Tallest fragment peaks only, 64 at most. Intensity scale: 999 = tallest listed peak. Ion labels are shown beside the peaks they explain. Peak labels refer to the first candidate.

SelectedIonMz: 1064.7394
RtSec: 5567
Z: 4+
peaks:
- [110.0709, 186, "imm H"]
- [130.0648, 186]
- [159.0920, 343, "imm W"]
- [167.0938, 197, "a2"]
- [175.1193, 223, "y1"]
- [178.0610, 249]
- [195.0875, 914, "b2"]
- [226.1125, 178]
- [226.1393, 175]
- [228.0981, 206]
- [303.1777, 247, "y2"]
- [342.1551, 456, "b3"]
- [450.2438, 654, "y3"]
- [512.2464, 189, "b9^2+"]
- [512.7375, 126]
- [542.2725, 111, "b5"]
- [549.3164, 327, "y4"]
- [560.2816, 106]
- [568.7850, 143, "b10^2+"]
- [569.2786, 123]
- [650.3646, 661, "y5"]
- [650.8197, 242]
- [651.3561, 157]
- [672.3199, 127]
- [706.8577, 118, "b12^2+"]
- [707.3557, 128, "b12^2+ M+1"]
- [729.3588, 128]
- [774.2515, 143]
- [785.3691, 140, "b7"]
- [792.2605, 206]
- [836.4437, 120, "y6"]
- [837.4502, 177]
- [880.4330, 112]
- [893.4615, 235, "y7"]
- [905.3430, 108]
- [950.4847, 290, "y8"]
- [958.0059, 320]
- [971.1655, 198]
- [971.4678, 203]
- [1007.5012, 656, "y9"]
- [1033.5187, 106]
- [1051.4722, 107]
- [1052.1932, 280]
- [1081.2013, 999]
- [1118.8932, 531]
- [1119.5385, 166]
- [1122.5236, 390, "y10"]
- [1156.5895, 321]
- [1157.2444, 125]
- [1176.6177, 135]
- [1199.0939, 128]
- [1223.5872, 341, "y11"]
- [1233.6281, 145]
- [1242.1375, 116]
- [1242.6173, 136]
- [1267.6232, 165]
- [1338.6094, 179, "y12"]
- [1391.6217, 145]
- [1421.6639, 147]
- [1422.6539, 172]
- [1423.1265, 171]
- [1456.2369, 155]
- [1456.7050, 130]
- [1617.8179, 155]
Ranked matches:
1. GHFLSGWHTIYLP[Oxidation]DC[Carbamidomethyl]RP[Oxidation]LTVLC[Carbamidomethyl]DM[Oxidation]DTDGGGWTVFQR, 65%
Precursor neutral mass: 4254.928 Da

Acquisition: The biological material was derived from Homo sapiens. The sample: material: hemodialysis membrane eluate; clinical group: end stage renal disease; treatment: hemodialysis; extract: chaotropic buffer elution; time: day 9; method: Orbitrap Exploris 480 with FAIMS. Protease for the digest: trypsin. Which fragmentation method? HCD.